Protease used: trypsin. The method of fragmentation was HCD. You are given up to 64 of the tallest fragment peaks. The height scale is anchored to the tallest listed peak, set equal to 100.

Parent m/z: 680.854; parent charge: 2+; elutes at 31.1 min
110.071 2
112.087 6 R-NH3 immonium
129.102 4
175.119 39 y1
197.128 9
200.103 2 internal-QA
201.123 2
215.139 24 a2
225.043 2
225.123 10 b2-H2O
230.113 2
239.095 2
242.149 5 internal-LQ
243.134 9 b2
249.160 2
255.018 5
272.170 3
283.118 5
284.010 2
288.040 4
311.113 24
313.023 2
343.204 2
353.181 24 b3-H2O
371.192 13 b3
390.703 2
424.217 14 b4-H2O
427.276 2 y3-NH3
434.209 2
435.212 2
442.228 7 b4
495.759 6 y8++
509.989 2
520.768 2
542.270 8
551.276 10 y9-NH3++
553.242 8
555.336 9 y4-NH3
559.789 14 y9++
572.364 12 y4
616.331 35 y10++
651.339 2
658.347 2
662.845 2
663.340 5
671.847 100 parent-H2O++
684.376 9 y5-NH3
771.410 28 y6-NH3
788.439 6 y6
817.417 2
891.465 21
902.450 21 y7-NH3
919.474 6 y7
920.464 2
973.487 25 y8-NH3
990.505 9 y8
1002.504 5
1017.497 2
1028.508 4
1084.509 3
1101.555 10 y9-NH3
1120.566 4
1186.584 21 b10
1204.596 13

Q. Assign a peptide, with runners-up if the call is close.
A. {"ELQAMSEQLRR": 0.99}